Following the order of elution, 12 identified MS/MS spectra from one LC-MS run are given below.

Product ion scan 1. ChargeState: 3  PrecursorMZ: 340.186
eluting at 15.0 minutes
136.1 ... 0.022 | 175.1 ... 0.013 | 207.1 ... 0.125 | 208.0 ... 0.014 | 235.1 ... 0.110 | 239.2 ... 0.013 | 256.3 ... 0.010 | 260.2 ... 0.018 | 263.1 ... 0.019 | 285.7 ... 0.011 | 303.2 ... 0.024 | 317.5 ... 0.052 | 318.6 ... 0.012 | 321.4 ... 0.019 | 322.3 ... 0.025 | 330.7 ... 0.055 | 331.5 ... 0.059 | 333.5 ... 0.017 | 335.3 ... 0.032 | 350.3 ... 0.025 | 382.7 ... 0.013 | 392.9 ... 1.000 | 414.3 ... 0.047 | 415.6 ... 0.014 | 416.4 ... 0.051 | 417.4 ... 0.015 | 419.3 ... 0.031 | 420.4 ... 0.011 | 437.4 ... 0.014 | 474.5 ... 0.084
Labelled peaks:
136.1,Imm-Y
207.1,a2
235.1,b2
303.2,b5(2+)
322.3,a3
335.3,y6(2+)
350.3,b3
392.9,y7(2+)
414.3,y4
474.5,y8(2+)
What it could be:
* AYDVRPAAR (very high)
Formula: C44H71N15O13
Protein: NAD(P) transhydrogenase, mitochondrial (CGI_10012611, K1QU53)

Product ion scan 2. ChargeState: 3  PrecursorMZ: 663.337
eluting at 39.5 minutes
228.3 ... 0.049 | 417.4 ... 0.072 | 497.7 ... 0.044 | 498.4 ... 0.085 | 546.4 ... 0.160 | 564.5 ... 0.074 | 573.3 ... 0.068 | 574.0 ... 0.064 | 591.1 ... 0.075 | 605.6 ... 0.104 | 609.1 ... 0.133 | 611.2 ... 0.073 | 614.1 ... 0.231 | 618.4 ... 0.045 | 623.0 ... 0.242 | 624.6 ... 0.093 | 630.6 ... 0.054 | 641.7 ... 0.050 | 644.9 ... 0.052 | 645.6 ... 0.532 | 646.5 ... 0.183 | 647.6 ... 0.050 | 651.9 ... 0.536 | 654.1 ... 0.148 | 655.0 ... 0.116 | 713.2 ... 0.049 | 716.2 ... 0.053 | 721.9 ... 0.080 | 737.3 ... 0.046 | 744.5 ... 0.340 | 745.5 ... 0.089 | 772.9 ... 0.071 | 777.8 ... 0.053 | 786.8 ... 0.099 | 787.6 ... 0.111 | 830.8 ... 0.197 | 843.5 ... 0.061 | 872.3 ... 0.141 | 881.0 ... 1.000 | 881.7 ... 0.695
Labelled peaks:
228.3,b2
417.4,y3
546.4,y4
564.5,b10-18(2+)
614.1,b11-18(2+)
623.0,b11(2+)
630.6,y16(3+)
645.6,y5
646.5,y5 13C
721.9,b13(2+)
744.5,y6
745.5,y6 13C
772.9,y13(2+)
786.8,b14(2+)
830.8,y14(2+)
881.0,y15(2+)
What it could be:
* VQTDENQSKDVVVEIER (very high)
Formula: C82H138N24O33

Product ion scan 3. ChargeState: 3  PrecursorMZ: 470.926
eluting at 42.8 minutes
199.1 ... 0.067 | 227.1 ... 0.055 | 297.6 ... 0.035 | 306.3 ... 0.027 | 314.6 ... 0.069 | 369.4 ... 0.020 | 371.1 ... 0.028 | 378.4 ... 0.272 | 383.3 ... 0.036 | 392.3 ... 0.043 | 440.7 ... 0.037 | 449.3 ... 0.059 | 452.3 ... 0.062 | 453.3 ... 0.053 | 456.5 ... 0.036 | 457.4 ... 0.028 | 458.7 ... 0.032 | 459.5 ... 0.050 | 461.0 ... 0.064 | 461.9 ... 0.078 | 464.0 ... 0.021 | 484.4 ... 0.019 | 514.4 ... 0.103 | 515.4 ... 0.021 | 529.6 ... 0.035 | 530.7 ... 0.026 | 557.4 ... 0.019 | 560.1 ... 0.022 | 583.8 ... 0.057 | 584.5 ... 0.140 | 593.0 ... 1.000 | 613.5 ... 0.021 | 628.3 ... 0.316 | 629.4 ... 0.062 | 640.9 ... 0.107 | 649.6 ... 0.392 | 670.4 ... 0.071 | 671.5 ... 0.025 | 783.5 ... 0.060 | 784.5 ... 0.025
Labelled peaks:
199.1,a2
227.1,b2
314.6,y5(2+)
392.3,b7(2+)
449.3,b8(2+)
484.4,b4
514.4,y4
515.4,y4 13C
584.5,y10-17(2+)
593.0,y10(2+)
613.5,b5
628.3,y5
629.4,y5 13C
649.6,y11(2+)
670.4,b6
671.5,b6 13C
783.5,b7
784.5,b7 13C
What it could be:
* ILKEEGINGFYK (very high)
Formula: C66H103N15O19

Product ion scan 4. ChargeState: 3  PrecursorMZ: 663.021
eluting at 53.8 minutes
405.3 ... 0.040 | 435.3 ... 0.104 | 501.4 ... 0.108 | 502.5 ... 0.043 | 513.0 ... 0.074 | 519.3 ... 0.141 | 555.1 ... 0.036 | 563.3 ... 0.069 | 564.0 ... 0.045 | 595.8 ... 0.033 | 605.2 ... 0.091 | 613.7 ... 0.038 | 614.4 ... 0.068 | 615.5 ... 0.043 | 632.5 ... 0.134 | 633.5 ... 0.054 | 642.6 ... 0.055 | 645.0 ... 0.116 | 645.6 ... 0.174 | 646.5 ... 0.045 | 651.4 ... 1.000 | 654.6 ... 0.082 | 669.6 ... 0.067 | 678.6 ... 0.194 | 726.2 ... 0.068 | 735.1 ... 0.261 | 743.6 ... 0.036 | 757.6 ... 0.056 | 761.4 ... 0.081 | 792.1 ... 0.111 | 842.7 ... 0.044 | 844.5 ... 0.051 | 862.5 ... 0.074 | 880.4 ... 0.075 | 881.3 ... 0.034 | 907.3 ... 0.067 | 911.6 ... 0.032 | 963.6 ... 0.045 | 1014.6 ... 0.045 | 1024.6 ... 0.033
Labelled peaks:
405.3,y3
501.4,y4-18
502.5,y4-18 13C
513.0,b9(2+)
519.3,y4
563.3,b10(2+)
632.5,y5
633.5,y5 13C
678.6,b12(2+)
735.1,b13(2+)
761.4,y6
792.1,b14(2+)
842.7,b15(2+)
844.5,y7-18
862.5,y7
911.6,b8
963.6,y8
1024.6,b9
What it could be:
* KALNQVEQLTTELNTER (very high)
Formula: C83H143N25O31

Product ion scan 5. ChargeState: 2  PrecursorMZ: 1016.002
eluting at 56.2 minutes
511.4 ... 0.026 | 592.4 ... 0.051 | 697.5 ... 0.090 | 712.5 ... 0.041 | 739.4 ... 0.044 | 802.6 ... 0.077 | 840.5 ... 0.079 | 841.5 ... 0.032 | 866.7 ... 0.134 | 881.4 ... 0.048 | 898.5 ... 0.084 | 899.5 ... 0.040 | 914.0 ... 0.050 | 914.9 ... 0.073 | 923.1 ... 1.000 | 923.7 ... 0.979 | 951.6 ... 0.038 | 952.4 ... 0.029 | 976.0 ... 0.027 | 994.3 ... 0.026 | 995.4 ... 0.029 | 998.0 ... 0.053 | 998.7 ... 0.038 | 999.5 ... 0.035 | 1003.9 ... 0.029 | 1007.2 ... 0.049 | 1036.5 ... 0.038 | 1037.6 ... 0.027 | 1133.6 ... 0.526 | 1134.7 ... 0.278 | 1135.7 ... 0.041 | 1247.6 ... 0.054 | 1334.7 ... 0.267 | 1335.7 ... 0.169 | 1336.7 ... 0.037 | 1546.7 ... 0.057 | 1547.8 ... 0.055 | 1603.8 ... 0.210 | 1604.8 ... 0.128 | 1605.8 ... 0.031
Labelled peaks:
592.4,y5
697.5,b7
739.4,y6
802.6,y15(2+)
840.5,y7
841.5,y7 13C
866.7,y16(2+)
881.4,b9-17
898.5,b9
899.5,b9 13C
914.0,y17-18(2+)
923.1,y17(2+)
995.4,b10
1007.2,precursor-18(2+)
1036.5,y9
1037.6,y9 13C
1133.6,y10
1134.7,y10 13C
1247.6,y11
1334.7,y12
1335.7,y12 13C
1546.7,y14
1547.8,y14 13C
1603.8,y15
1604.8,y15 13C
What it could be:
* ADLKGPDSNPPVTFSWSGR (very high)
Formula: C90H135N25O29

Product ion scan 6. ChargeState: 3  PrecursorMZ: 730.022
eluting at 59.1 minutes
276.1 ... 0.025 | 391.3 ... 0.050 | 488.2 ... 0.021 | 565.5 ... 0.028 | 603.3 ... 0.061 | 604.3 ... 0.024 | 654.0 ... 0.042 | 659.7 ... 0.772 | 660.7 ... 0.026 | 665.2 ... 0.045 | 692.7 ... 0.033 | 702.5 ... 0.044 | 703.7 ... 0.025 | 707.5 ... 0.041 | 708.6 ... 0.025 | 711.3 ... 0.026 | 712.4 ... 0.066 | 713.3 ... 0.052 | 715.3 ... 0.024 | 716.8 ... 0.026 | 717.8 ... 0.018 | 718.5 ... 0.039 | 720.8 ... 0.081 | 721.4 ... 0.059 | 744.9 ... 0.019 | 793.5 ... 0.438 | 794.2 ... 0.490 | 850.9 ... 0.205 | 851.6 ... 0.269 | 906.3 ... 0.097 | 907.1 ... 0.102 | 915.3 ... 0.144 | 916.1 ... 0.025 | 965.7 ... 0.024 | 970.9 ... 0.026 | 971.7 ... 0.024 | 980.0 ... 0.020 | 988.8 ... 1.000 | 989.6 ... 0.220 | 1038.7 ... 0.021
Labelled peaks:
391.3,y3
603.3,b5
604.3,b5 13C
659.7,y11(2+) or y17(3+)
793.5,y14(2+)
850.9,y15(2+)
906.3,y16-18(2+) or y16-17(2+)
915.3,y16(2+)
988.8,y17(2+)
What it could be:
* IVFQDPGNQAAQEHFDLMK (high)
Formula: C97H146N26O30S

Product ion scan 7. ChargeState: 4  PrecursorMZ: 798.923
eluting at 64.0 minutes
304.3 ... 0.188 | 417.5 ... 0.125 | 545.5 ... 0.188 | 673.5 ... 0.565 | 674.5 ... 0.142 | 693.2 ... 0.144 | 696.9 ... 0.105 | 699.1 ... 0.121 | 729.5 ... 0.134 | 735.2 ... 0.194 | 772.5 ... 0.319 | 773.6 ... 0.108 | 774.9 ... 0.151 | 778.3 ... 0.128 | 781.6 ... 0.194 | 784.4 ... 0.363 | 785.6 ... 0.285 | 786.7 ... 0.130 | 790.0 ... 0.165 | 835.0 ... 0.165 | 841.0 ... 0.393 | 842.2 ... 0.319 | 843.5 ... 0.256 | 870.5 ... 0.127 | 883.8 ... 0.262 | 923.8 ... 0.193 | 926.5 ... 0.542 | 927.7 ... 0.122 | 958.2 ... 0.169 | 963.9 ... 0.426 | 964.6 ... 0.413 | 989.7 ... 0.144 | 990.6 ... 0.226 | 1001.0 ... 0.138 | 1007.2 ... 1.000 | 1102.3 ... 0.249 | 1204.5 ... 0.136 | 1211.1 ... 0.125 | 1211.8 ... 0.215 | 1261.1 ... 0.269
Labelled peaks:
304.3,y2
545.5,y4
673.5,y5
674.5,y5 13C
696.9,b18(3+)
735.2,b19(3+)
772.5,y6
773.6,y6 13C
784.4,b20(3+)
841.0,b22(3+)
843.5,y7
883.8,b23(3+)
923.8,b16(2+)
926.5,b24(3+) or b9-17
963.9,b25(3+)
990.6,y8
1007.2,b26(3+)
1102.3,b19(2+)
1211.1,b21(2+)
1261.1,b22(2+)
What it could be:
* ISKVDTDALKQQEIIYNQDFAVQQLER (high)
Formula: C140H226N38O47

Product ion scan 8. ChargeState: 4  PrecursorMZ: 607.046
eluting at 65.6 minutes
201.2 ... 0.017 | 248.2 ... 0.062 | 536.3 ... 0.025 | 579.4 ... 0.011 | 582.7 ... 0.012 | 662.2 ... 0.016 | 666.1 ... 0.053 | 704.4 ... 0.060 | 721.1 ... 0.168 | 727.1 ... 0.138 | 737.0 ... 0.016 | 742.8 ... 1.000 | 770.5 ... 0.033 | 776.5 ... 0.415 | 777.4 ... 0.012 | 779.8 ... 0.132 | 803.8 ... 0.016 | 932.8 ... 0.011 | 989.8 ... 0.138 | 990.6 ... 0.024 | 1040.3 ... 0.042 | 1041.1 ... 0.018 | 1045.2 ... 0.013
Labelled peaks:
201.2,b2
248.2,y2
536.3,y14(3+)
704.4,y18(3+)
727.1,b19(3+)
742.8,y19(3+)
776.5,y20(3+)
989.8,y17-17(2+)
What it could be:
* VTDDFLEFHDKYGPVDALDTK (high)
Formula: C110H161N25O37

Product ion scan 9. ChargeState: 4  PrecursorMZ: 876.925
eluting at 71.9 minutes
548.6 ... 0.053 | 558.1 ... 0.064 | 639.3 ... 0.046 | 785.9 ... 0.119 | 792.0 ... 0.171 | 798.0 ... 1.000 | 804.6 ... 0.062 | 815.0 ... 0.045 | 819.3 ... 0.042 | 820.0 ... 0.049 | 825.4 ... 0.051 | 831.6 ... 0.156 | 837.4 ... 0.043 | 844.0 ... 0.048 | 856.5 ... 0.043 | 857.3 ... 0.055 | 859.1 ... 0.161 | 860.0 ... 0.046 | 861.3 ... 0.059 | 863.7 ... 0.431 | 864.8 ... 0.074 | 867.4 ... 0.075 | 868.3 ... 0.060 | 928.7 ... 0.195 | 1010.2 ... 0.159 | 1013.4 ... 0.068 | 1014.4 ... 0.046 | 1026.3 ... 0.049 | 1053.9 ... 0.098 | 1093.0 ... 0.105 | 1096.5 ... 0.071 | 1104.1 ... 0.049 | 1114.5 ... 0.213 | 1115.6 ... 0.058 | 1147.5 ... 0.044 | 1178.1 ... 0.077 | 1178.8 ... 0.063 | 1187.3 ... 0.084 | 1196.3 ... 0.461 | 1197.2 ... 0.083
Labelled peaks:
639.3,b6-18
798.0,y22(3+)
831.6,y23(3+)
928.7,y17(2+)
1010.2,y18(2+)
1013.4,b9
1014.4,b9 13C
1053.9,y19(2+)
1093.0,y30(3+)
1096.5,b10-18
1104.1,y20(2+)
1114.5,b10
1115.6,b10 13C
1147.5,y21(2+)
1187.3,y22-18(2+) or y22-17(2+)
1196.3,y22(2+)
What it could be:
* EVTVDLKDLTPSTSYTFEFTGESDAGEGQPKR (high)
Formula: C152H234N38O57

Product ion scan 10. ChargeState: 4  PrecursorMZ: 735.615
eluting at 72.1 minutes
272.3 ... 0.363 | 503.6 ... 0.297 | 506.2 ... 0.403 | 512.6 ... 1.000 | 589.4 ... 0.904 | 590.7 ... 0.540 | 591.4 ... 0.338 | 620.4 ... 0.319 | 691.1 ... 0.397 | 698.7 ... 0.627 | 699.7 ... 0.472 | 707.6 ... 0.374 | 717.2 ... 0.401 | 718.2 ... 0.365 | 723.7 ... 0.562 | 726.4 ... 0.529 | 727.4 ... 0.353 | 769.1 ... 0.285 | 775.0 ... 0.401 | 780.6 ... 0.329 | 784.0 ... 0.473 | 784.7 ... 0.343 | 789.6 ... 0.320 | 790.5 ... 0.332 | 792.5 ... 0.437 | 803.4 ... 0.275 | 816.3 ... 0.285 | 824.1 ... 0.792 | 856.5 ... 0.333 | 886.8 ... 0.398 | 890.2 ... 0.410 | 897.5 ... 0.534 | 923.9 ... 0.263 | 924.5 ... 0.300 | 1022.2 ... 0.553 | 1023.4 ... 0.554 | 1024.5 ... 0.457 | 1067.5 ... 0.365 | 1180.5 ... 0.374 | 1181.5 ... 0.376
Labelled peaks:
272.3,y2
589.4,y5
691.1,b15(2+)
780.6,y13(2+)
824.1,y14(2+)
886.8,b18(2+)
897.5,b10
923.9,y16(2+)
1022.2,y18(2+)
1180.5,b13
What it could be:
* AEVVGPGSSLPVSLSDNYGQM[+15.9949]M[+15.9949]VGFIPR (high)
Formula: C128H203N33O42S2
Protein: Filamin-A (CGI_10009093, K1RA95)

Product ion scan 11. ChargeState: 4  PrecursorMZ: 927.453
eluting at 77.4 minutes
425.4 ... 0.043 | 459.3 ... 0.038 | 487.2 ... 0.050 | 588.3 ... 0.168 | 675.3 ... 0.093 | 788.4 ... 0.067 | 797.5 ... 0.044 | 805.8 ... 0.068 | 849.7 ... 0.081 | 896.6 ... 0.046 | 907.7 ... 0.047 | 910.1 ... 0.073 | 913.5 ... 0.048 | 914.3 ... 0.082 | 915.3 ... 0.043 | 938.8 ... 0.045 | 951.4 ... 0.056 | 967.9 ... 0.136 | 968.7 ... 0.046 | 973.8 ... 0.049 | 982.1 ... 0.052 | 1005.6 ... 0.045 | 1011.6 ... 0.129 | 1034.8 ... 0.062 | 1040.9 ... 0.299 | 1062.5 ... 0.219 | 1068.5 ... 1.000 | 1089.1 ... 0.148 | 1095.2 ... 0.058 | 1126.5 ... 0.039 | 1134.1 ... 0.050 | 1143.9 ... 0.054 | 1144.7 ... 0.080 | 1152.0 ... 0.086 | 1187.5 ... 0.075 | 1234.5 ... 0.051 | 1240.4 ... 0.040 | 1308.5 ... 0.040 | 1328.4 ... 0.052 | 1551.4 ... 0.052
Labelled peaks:
425.4,y3
487.2,b4-18
588.3,y4
675.3,y5
788.4,y6
805.8,b14(2+)
849.7,b15(2+)
913.5,b8
951.4,y7
1005.6,y17(2+)
1068.5,y28(3+)
1134.1,b20(2+)
1144.7,y30(3+)
1240.4,y10
1328.4,b24(2+)
1551.4,b28-18(2+)
What it could be:
* EFDIPLVVRPEDLSSPDLDELSGMTYLSYFMK (high)
Formula: C168H256N36O54S2

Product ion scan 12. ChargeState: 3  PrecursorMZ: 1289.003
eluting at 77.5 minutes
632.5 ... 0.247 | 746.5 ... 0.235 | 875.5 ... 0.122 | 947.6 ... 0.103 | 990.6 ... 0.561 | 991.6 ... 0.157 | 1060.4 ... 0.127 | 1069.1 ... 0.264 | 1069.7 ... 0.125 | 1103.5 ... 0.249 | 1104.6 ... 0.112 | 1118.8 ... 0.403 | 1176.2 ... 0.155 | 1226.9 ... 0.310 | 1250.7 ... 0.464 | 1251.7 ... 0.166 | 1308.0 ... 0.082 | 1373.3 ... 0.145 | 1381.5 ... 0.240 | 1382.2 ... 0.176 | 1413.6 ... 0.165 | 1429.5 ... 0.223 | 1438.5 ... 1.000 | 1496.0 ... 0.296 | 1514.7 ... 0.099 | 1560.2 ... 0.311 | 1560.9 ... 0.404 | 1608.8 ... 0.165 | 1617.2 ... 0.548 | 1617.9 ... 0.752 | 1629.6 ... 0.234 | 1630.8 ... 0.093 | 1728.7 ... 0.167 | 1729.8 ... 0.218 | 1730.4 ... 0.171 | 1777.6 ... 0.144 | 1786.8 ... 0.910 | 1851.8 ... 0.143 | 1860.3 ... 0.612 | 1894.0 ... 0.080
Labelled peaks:
632.5,y5
746.5,y6
875.5,y7
947.6,b16(2+)
990.6,y8
991.6,y8 13C
1069.1,b19(2+)
1103.5,y9
1104.6,y9 13C
1118.8,b20(2+)
1176.2,b21(2+)
1226.9,b22(2+)
1250.7,y10
1251.7,y10 13C
1308.0,b23(2+)
1381.5,b24(2+)
1413.6,y11
1429.5,b25-18(2+)
1438.5,b25(2+)
1496.0,b26(2+)
1514.7,y12
1560.2,b27(2+)
1617.2,b28(2+)
1629.6,y13
1630.8,y13 13C
1728.7,y14
1729.8,b30(2+)
1777.6,b31-18(2+)
1786.8,b31(2+)
1860.3,b32(2+)
1894.0,b16
What it could be:
* TNIPFLLNVLQHDQFLSGVVDTYFIDENPQLFK (high)
Formula: C181H270N42O52

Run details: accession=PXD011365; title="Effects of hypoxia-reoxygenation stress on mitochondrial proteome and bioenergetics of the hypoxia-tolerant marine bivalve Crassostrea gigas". The analysed material came from Magallana gigas. The sample: material: gill mitochondria. Protein cleavage by trypsin. Frag. method: CID. Fragment masses are of low resolution, good to about 0.5 m/z.